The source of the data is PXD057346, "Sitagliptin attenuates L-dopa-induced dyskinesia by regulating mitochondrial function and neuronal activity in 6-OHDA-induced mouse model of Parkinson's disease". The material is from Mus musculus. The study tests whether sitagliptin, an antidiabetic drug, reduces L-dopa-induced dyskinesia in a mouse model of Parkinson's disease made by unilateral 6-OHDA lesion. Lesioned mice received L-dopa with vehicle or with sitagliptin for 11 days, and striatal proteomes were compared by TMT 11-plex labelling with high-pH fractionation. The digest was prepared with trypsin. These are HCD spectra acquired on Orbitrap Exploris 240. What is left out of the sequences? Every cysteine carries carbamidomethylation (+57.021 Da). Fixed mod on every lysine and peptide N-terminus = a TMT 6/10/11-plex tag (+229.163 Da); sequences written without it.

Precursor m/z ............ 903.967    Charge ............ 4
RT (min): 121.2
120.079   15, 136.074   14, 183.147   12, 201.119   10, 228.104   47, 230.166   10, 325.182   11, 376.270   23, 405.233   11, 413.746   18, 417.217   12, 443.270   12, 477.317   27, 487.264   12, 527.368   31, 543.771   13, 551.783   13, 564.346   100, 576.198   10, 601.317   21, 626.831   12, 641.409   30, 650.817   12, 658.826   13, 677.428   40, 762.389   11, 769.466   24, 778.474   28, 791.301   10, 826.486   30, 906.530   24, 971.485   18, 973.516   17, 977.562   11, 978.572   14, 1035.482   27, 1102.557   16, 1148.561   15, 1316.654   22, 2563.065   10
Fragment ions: [(376.270, "y1"), (477.317, "y2"), (564.346, "y3"), (677.428, "y4"), (778.474, "y5"), (906.530, "y6"), (977.562, "y7"), (527.368, "b3"), (641.409, "b4"), (769.466, "b5"), (826.486, "b6"), (973.516, "b7"), (1102.557, "b8"), (1316.654, "b10"), (201.119, "internal VT"), (136.074, "immonium Y"), (230.166, "whole tag"), (978.572, "y7 iso1")]
ID: LAINQGM(+15.99)EVDLVTGLAIEEACYAQTISTK - 0.90
PTMs: oxidation on M7; Monoisotopic mass: 3611.8832 Da; Bond coverage: 14 of 28; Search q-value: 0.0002; Source protein: Methylglutaconyl-CoA hydratase, mitochondrial (Auh, Q9JLZ3); Taxon: Mus musculus